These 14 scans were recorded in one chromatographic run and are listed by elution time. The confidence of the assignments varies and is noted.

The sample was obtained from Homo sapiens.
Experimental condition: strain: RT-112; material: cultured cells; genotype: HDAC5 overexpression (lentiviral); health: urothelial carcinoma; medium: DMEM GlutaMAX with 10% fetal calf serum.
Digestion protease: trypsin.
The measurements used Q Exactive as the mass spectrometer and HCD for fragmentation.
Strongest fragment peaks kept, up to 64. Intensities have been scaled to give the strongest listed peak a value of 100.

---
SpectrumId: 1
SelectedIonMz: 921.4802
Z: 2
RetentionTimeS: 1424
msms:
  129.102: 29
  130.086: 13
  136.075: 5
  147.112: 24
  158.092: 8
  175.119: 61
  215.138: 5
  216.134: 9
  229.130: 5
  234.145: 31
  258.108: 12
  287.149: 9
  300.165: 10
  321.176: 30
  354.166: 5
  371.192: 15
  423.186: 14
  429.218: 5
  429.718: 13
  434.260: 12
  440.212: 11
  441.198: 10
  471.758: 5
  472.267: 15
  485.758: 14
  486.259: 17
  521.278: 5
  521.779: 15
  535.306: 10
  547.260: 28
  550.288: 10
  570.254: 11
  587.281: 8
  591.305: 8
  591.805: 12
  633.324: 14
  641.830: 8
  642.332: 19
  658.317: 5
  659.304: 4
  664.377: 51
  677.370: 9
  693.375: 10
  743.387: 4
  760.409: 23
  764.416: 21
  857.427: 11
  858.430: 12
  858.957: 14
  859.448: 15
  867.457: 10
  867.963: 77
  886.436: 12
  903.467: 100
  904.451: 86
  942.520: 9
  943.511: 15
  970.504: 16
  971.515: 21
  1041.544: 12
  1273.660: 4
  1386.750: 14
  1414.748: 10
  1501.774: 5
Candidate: NADVKNVYMLATTVSSK picked at isotope +1, 70%
Peak assignments: 129.102: y1-H2O, 130.086: y1-NH3, 136.075: Y immonium, 147.112: y1, 158.092: a2, 216.134: y2-H2O, 234.145: y2, 321.176: y3, 591.805: y11-NH3^2, 693.375: y7, 886.436: b8-H2O, 904.451: b8

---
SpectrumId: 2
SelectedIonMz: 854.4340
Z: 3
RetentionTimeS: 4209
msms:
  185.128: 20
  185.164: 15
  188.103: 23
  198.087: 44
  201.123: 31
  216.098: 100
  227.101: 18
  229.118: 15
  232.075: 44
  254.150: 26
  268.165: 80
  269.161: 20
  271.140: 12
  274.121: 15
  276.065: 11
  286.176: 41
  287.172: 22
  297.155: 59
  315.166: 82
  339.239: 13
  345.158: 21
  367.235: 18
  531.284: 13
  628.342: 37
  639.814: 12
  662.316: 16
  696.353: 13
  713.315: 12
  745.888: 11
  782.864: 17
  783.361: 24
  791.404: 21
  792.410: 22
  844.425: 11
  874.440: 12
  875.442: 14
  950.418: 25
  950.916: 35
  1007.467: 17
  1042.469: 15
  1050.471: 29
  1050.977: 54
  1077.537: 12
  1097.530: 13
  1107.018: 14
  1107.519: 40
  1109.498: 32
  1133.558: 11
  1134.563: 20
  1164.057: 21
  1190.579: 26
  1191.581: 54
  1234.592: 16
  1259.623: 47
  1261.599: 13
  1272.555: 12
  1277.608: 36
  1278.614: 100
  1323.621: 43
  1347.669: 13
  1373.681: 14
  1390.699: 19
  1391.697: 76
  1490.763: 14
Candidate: unassigned

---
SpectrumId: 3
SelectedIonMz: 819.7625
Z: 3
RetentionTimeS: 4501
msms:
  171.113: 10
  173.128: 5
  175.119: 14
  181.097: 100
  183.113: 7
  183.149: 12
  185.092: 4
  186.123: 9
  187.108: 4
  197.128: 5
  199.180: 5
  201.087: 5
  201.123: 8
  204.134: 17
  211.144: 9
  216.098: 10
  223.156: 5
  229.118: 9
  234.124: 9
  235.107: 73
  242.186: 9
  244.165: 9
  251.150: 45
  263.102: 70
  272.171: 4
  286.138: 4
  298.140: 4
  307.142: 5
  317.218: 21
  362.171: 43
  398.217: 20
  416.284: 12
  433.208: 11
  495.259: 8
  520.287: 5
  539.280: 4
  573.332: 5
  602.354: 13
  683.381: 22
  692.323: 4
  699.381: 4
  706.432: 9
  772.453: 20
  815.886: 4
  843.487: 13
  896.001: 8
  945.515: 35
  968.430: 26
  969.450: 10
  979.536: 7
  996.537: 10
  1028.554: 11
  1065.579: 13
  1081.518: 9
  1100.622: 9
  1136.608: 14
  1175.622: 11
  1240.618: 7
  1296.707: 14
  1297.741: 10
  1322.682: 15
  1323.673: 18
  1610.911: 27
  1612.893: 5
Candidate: FDLIGLEGRVSRYEADTFLPR picked at isotope +3, 45%
Peak assignments: 175.119: y1, 235.107: a2, 263.102: b2, 272.171: y2, 1100.622: b10

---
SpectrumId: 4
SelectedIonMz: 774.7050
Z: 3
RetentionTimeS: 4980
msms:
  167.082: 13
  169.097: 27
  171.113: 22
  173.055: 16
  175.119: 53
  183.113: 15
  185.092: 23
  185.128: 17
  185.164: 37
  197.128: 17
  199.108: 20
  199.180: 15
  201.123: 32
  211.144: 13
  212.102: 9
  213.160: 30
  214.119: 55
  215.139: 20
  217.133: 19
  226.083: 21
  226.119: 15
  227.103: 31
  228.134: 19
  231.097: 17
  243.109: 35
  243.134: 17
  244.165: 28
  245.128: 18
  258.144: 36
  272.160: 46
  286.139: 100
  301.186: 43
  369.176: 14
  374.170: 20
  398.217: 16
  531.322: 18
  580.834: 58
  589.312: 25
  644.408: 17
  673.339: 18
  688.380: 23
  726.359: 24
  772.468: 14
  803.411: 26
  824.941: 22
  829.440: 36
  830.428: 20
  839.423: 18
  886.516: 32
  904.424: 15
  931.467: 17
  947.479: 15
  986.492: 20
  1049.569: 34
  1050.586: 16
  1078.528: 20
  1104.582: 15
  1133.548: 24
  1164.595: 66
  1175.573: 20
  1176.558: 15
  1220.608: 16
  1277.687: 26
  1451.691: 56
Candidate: DGLLENQTPEFFQDVC[Carbamidomethyl]K[Carbamidomethyl]PK, 50%; or DGLLENQTPEFFQDVC[Carbamidomethyl]KPK[Carbamidomethyl], 20%
The peaks do not settle the modification site.
Peak assignments for the first candidate: 173.055: b2, 244.165: y2, 258.144: a3, 286.139: b3, 374.170: int PEF, 589.312: y4, 688.380: y5, 726.359: y11^2, 803.411: y6, 931.467: y7, 1078.528: y8, 1451.691: y11

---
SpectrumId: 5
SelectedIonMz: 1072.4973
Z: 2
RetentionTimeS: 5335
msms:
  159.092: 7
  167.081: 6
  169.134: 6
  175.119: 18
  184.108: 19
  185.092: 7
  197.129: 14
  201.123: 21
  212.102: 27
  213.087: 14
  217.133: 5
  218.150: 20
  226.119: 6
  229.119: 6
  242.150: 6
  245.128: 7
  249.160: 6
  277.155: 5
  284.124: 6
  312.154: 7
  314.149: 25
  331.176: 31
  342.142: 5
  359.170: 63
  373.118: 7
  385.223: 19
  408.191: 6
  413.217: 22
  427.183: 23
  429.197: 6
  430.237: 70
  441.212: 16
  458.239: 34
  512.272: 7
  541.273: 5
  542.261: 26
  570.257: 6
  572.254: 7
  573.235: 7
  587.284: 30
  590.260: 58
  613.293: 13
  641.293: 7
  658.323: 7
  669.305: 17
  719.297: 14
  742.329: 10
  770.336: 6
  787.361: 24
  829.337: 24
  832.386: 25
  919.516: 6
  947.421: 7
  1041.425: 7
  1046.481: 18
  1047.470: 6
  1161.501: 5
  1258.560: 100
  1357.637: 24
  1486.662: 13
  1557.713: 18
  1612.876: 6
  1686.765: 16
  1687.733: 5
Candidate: [Carbamidomethyl]-GPFVEAEVPDVDLEC[Carbamidomethyl]PDAK, 65%
Peak assignments: 169.134: int VP-CO, 184.108: a2, 185.092: int PD-CO, 197.129: int VP, 201.123: y2-NH3, 212.102: b2, 213.087: int PD, 217.133: int PF-CO, 218.150: y2, 229.119: int VE, 245.128: int PF, 284.124: int PDA, 312.154: int VPD, 331.176: a3, 359.170: b3, 373.118: int C[Carbamidomethyl]PD, 427.183: int PDVD, 429.197: int VEAE, 430.237: y4, 458.239: b4, 572.254: y5-H2O, 573.235: y5-NH3, 587.284: b5, 590.260: y5, 658.323: b6, 669.305: int PDVDLE, 719.297: y6, 787.361: b7, 832.386: y7, 947.421: y8, 1046.481: y9, 1161.501: y10, 1258.560: y11, 1357.637: y12, 1486.662: y13, 1557.713: y14, 1686.765: y15

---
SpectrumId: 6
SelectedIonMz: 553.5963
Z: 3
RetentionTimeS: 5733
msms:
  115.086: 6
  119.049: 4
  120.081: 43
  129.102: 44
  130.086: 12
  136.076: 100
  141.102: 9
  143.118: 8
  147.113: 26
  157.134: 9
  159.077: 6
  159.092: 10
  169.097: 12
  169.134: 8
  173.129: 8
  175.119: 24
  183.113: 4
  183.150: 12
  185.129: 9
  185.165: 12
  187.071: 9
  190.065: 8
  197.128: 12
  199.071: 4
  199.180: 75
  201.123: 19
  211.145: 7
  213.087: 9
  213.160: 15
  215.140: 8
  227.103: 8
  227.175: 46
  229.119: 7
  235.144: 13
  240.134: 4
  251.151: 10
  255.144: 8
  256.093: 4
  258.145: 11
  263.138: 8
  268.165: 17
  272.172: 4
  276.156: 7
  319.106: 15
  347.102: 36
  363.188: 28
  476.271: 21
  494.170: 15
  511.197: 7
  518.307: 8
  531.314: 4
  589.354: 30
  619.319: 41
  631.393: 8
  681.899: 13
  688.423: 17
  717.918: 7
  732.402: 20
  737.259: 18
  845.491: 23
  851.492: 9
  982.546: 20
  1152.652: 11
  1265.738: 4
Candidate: [Carbamidomethyl]-C[Carbamidomethyl]EFQDAYVLLSEK, 75%
Peak assignments: 120.081: F immonium, 129.102: y1-H2O, 130.086: y1-NH3, 136.076: Y immonium, 147.113: y1, 190.065: a1, 258.145: y2-H2O, 276.156: y2, 319.106: a2, 347.102: b2, 363.188: y3, 476.271: y4, 494.170: b3, 589.354: y5, 688.423: y6, 737.259: b5, 851.492: y7

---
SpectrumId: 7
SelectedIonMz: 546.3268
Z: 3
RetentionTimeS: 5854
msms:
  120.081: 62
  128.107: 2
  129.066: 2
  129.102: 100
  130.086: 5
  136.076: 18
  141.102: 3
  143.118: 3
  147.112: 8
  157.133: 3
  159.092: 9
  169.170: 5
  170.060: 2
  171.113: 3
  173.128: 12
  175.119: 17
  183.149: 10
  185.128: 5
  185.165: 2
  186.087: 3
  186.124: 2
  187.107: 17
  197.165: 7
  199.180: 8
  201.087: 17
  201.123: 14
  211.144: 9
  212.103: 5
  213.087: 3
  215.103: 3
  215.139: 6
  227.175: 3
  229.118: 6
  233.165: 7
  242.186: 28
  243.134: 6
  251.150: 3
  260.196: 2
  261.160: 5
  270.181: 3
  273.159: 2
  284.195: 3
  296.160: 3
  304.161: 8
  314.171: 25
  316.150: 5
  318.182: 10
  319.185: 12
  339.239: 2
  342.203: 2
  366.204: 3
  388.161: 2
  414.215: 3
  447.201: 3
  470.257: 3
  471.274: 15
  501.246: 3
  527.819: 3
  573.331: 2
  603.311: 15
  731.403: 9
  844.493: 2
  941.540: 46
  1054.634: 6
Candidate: [Carbamidomethyl]-VLEALLPLKGLEER, 70%
Peak assignments: 129.102: a1, 143.118: int GL-CO, 157.133: int AL-CO, 171.113: int GL, 175.119: y1, 183.149: int LP-CO, 185.128: int AL, 186.124: int KG, 199.180: int LL-CO, 201.087: int EA, 211.144: int LP, 215.139: int LE-CO, 227.175: int LL, 242.186: a2, 243.134: int LE, 270.181: b2, 296.160: int LEA-H2O, 304.161: y2, 314.171: int LEA, 339.239: int PLK, 366.204: y6^2, 470.257: b4, 471.274: y8^2, 527.819: y9^2, 603.311: y5, 731.403: y6, 844.493: y7, 941.540: y8, 1054.634: y9

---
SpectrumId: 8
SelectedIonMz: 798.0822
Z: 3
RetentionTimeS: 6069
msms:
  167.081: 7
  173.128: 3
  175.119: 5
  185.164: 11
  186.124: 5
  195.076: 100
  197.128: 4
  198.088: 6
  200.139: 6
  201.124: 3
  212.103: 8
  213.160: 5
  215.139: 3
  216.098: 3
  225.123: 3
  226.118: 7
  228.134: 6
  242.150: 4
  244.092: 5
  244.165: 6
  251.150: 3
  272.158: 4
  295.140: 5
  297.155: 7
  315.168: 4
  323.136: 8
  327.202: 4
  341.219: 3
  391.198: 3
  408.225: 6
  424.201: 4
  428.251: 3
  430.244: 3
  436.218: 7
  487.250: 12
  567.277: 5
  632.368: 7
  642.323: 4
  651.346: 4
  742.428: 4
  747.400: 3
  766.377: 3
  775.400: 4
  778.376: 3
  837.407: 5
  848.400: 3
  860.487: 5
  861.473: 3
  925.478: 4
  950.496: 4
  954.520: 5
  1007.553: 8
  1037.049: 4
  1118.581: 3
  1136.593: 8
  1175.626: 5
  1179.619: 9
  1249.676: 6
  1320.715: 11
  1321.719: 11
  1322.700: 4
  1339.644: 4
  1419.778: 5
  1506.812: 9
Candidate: [Carbamidomethyl]-GTVLLADNVIC[Carbamidomethyl]PGAPDFLAHVR, 40%
Peak assignments: 175.119: y1, 198.088: b2-H2O, 216.098: b2, 297.155: b3-H2O, 315.168: b3, 428.251: b4, 742.428: y6, 954.520: y8, 1007.553: y9-H2O, 1179.619: y11, 1339.644: y12

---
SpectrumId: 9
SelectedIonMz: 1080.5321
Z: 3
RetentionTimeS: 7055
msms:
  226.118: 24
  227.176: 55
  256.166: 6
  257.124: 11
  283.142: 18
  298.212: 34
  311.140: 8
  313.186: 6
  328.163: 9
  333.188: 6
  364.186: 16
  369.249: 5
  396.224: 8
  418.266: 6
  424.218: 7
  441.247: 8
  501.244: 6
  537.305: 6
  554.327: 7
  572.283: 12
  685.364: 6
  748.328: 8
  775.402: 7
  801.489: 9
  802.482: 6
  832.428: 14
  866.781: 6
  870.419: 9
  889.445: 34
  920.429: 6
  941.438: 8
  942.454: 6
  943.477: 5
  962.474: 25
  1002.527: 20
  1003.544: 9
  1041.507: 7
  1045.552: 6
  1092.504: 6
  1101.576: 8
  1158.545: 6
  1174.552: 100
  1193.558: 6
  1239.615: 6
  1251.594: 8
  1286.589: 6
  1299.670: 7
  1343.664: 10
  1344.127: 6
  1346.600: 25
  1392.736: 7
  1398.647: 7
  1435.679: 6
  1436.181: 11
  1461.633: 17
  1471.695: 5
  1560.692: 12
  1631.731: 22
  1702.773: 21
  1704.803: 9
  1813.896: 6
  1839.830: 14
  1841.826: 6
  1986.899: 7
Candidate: LLAAGQLADALSQFHAAVDGDPDNYIAYYR picked at isotope +1, 90%
Peak assignments: 227.176: b2, 256.166: int LAA, 257.124: int AGQ, 298.212: b3, 313.186: int QLA, 328.163: int AAGQ, 369.249: b4, 501.244: y3, 537.305: b6-NH3, 554.327: b6, 572.283: y4, 685.364: y5, 962.474: y7, 1174.552: y9, 1193.558: y21^2, 1286.589: y23^2, 1346.600: y11, 1398.647: y25-NH3^2, 1435.679: y26^2, 1436.181: y26^2 M+1, 1461.633: y12, 1560.692: y13, 1631.731: y14, 1702.773: y15, 1839.830: y16, 1986.899: y17

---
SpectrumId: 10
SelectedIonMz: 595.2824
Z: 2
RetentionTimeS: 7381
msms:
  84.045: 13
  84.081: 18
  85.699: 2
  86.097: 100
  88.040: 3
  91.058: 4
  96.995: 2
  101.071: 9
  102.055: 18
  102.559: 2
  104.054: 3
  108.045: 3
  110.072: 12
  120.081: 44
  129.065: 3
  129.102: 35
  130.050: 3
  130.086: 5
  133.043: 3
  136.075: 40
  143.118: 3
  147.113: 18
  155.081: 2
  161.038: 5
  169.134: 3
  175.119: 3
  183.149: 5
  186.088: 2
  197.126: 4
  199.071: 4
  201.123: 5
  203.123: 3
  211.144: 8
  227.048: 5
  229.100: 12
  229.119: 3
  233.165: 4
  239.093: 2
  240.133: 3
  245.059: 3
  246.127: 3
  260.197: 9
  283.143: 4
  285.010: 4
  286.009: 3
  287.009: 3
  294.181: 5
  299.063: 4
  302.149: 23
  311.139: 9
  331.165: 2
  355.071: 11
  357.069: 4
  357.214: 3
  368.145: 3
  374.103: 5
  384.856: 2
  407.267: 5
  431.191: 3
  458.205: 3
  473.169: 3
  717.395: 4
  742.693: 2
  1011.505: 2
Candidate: C[Pyro-carbamidomethyl]TEVFYFLK, 75%
Peak assignments: 84.045: E-H2O immonium, 84.081: K-NH3 immonium, 86.097: L/I immonium, 102.055: E immonium, 120.081: F immonium, 129.102: y1-H2O, 130.086: y1-NH3, 136.075: Y immonium, 147.113: y1, 201.123: int EV-CO, 227.048: b2-H2O, 229.119: int EV, 245.059: b2, 260.197: y2, 283.143: int FY-CO, 311.139: int FY, 374.103: b3, 407.267: y3, 458.205: int FYF, 473.169: b4, 717.395: y5

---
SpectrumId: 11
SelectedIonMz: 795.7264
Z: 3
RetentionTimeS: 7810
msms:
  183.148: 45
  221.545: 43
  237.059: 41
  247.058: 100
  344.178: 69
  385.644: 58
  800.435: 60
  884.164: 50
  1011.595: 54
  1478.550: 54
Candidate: NC[Carbamidomethyl]HNRVVFSTGPQSTKTHWK picked at isotope +1, 25%
Peak assignments: 800.435: y6

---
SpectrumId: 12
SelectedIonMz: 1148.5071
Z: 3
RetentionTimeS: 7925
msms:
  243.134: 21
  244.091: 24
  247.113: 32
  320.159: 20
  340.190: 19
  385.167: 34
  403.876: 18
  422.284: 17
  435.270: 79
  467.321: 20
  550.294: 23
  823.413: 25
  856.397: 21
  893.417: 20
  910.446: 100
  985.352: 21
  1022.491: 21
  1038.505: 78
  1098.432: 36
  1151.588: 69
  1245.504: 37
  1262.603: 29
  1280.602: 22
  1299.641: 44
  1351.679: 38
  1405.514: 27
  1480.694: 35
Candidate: C[Carbamidomethyl]FQ[Ammonia-loss]QDDAHIFC[Carbamidomethyl]TTDQLEAEIQSC[Carbamidomethyl]LDFLR, 20%; or C[Carbamidomethyl]FQQ[Ammonia-loss]DDAHIFC[Carbamidomethyl]TTDQLEAEIQSC[Carbamidomethyl]LDFLR, 20%
The peaks do not settle the modification site.
Peak assignments for the first candidate: 243.134: int LE, 244.091: int QD, 435.270: y3, 550.294: y4, 823.413: y6, 893.417: y7-NH3, 910.446: y7, 985.352: b8, 1038.505: y8, 1098.432: b9, 1151.588: y9, 1245.504: b10, 1262.603: y10-H2O, 1351.679: y11, 1405.514: b11, 1480.694: y12

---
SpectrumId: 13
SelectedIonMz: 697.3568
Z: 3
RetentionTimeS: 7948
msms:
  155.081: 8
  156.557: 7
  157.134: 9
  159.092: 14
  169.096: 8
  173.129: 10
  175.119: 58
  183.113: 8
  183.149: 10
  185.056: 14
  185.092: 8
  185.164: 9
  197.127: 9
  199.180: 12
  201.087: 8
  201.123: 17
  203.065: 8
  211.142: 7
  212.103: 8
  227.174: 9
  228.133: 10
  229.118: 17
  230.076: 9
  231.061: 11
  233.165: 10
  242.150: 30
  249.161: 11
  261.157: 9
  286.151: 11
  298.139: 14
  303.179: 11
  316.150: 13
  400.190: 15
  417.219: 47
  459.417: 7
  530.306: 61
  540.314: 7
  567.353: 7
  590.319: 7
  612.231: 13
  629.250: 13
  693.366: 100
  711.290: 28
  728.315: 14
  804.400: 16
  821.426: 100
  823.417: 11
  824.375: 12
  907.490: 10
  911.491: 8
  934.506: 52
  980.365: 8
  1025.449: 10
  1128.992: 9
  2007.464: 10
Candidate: NN[Deamidated]DGNLVIDSLLQYINQR, 65%; or N[Deamidated]NDGNLVIDSLLQYINQR, 30%
The peaks do not settle the modification site.
Peak assignments for the first candidate: 173.129: int SL-CO, 175.119: y1, 183.113: int SL-H2O, 185.056: int DS-H2O, 199.180: int LL-CO, 201.123: int SL, 203.065: int DS, 227.174: int LL, 228.133: int NL, 229.118: int ID, 230.076: b2, 231.061: int N[Deamidated]D, 242.150: int LQ, 286.151: y2-NH3, 298.139: int IDS-H2O, 303.179: y2, 316.150: int IDS, 400.190: y3-NH3, 417.219: y3, 530.306: y4, 612.231: b6-NH3, 629.250: b6, 693.366: y5, 711.290: b7-NH3, 728.315: b7, 804.400: y6-NH3, 821.426: y6, 824.375: b8-NH3, 934.506: y7, 1025.449: b10-H2O

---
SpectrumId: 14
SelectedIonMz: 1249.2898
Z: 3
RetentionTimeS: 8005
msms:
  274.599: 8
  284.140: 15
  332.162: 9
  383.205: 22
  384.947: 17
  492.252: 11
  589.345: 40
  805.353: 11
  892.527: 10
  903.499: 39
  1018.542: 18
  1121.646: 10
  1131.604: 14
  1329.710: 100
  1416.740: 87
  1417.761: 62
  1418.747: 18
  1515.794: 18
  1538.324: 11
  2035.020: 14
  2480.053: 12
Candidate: TYNDLSQYPVFPWVLQDYVSPTLDLSNPAVFR picked at isotope +1, 65%; or TYN[Deamidated]DLSQYPVFPWVLQDYVSPTLDLSNPAVFR, 15%; or TYNDLSQ[Deamidated]YPVFPWVLQDYVSPTLDLSNPAVFR, 5%
A deamidated peptide is hard to tell from a heavier isotope of the unmodified one.
Peak assignments for the first candidate: 284.140: int PW, 383.205: int PWV, 589.345: y5, 903.499: y8, 1018.542: y9, 1131.604: y10, 1329.710: y12, 1416.740: y13, 1515.794: y14, 2035.020: y18